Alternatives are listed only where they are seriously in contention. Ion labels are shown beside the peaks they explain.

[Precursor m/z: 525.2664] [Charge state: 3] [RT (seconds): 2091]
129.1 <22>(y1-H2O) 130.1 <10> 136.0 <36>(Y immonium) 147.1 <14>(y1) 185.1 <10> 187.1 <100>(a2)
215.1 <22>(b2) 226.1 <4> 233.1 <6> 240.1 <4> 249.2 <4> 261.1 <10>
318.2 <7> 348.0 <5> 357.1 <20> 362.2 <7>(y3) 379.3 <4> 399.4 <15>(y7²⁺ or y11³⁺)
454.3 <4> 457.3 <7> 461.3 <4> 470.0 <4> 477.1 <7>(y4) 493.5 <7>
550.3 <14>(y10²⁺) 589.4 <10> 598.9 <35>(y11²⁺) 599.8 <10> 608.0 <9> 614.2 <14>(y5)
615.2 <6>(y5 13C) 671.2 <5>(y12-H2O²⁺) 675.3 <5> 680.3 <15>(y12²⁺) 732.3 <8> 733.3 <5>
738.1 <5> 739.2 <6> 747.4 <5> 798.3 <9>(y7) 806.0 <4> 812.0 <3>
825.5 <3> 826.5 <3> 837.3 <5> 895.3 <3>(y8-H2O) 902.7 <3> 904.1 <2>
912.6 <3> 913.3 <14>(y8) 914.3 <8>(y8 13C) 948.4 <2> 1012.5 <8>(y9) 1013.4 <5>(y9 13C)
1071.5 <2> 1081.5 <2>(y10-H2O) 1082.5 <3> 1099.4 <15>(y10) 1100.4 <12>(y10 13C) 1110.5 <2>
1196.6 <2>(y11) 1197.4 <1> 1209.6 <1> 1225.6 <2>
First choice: TIYPSVDALHDSQK
Confidence: 99%
Elemental formula: C69H108N18O24
Precursor error: -0.6 ppm
Bond coverage: 10 of 13
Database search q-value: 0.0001
Precursor neutral mass: 1572.777 Da

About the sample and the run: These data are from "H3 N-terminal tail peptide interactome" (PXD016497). Derived from Xenopus laevis. Sample conditions: material: egg extract; extract: biotinylated H3.3 N-terminal tail peptide pull-down, streptavidin beads. Enzymatic digestion was performed using trypsin. Tandem mass spectra were obtained on Orbitrap Fusion by means of HCD fragmentation. Fragment masses are of low resolution, good to about 0.5 m/z.